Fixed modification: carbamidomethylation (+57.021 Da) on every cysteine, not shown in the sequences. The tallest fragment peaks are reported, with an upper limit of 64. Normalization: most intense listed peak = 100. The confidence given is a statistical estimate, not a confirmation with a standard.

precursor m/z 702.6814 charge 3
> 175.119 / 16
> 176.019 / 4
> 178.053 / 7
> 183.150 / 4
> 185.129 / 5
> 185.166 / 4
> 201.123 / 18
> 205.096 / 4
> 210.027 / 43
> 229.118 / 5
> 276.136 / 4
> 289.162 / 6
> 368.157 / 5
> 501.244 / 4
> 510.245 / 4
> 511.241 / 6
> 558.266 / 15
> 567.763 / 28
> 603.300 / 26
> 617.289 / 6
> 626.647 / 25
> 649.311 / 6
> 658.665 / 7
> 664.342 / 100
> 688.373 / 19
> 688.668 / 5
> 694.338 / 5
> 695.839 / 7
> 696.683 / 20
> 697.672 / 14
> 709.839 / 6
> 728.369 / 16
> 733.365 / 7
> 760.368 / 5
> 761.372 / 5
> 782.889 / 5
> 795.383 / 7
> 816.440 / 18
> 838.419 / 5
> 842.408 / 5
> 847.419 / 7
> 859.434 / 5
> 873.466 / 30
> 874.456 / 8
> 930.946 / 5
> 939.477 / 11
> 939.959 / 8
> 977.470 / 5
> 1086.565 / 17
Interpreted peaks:
ion	m/z
y1	175.119
y8	688.373
y10	816.440
y11	873.466
y13	1086.565
y16²⁺	733.365
y17²⁺	782.889
y20²⁺	939.477
y20³⁺	626.647
y21³⁺	664.342
b2	229.118
y18-NH3²⁺	838.419
y20-NH3²⁺	930.946
a2	201.123
p-H2O³⁺	696.683
Sequences that fit:
1. DLGQQVIVENVGGAGGTLGAGR, carrying a calcium ion in place of two protons (+37.947 Da) at an undetermined site, low
Measured neutral mass: 2105.022 Da

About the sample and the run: Peptides were generated by digestion with trypsin. Which instrument? Q Exactive.